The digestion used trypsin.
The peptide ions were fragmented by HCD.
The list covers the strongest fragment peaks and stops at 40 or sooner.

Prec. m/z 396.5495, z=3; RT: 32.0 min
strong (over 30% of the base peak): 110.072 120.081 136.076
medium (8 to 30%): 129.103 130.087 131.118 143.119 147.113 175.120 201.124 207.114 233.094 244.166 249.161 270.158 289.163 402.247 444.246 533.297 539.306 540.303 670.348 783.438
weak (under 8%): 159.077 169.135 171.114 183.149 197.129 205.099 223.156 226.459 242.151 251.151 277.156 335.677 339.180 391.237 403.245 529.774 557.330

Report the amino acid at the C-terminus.
R, arginine.

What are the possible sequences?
{"LQYLMHIGGR": "99%"}

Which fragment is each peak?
{"110.072": "H immonium", "136.076": "Y immonium", "175.120": "y1", "242.151": "b2", "270.158": "y5 2+", "289.163": "y3", "335.677": "y6 2+", "402.247": "y4", "539.306": "y5", "670.348": "y6", "783.438": "y7"}

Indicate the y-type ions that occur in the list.
y1, y3, y4, y5, y6 and y7.

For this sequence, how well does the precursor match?
Since the calculated m/z is 396.5500, the error works out to -1.2 ppm.

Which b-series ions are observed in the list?
b2.

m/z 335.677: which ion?
You are looking at y6 2+ at m/z 335.677, which corresponds to the last 6 residues (MHIGGR), charge 2+.